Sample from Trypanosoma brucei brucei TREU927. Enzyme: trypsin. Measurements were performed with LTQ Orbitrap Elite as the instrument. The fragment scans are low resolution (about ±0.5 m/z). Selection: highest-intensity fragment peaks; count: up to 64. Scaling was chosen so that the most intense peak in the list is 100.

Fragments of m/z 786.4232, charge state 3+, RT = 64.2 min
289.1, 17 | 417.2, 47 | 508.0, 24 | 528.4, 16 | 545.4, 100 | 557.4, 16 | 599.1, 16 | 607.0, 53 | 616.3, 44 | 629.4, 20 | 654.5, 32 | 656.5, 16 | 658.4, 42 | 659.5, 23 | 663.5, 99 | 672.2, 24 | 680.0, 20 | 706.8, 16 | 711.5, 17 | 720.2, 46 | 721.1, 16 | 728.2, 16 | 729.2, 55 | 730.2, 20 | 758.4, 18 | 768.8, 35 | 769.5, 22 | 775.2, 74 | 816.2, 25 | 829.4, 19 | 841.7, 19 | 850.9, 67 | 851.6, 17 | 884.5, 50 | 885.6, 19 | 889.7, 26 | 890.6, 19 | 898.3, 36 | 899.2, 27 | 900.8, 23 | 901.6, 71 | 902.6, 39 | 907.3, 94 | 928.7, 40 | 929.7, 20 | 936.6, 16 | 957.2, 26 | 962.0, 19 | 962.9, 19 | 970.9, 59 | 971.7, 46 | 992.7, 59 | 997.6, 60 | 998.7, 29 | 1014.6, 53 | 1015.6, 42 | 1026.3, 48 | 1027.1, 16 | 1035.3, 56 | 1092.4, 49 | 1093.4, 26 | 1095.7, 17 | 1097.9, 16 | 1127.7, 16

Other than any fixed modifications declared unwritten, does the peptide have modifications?
No, there is none to report.

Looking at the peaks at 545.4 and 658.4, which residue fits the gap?
The gap comes to 113.0. The residue that fits is leucine or isoleucine (L/I), residue mass 113.1.

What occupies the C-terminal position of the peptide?
Residue: arginine (R).

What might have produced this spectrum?
RSSLSINAVSQSILNELQQNR
Confidence in the match: confident
Next best: none

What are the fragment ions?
{"289.1": "y2+", "417.2": "y3+", "508.0": "y8++", "528.4": "y4-NH3+", "545.4": "y4+", "616.3": "b12++", "658.4": "y5+", "659.5": "y5+ M+1", "672.2": "y11++ or b13++", "729.2": "b14++", "758.4": "b7+", "769.5": "y6-H2O+", "829.4": "b8+", "841.7": "b16-H2O++", "850.9": "b16++", "901.6": "y7+", "902.6": "y7+ M+1", "907.3": "b17++", "928.7": "b9+", "929.7": "b9+ M+1", "1014.6": "y8+", "1035.3": "b19++", "1092.4": "b20++", "1127.7": "y9+"}

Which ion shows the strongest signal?
At m/z 545.4: y4+, corresponding to the last 4 residues (QQNR), charge 1+.

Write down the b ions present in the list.
b7, b8, b9, b12, b14, b16, b17, b19 and b20.

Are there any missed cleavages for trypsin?
No cut occurred after R1, so the count is 1.